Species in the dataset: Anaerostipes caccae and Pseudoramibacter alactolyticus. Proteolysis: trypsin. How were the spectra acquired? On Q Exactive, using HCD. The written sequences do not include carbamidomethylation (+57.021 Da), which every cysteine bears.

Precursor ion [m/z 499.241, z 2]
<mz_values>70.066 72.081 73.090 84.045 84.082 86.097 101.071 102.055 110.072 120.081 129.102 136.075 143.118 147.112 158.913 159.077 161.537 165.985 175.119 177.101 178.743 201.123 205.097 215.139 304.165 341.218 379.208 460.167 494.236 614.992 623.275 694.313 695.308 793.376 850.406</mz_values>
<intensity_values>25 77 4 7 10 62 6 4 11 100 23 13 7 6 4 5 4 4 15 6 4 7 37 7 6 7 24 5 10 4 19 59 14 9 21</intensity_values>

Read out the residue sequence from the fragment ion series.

Precursor neutral mass is 996.467 Da (m/z 499.241, charge state 2+).

y ions: C-terminus first, starting mass water plus a proton (19.018):
y1 175.119: +156.101 = R
y3 379.208: +204.089 = a gap that could be F + G
y4 494.236: +115.028 = D
y5 623.275: +129.039 = E
y6 694.313: +71.038 = A
y7 793.376: +99.063 = V
y8 850.406: +57.030 = G
Last y ion to MH+: 147.07 = F

We read the b series from the N-terminus, starting from a proton (1.007):
b2 205.097: +204.090 = a gap that could be F + G
b3 304.165: +99.068 = V

Partial sequence: FGVAED{204.089}R.

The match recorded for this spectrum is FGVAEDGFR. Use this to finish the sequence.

204.089 Da is GF, whose residues add up to 204.090.
The peptide's calculated mass is 996.466 Da.

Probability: 99%
Marked peaks: 175.119 is y1+, 379.208 is y3+, 494.236 is y4+, 623.275 is y5+, 694.313 is y6+, 793.376 is y7+, 850.406 is y8+, 205.097 is b2+, 304.165 is b3+, 177.101 is a2+, 72.081 is V immonium, 84.045 is E-H2O immonium, 102.055 is E immonium, 120.081 is F immonium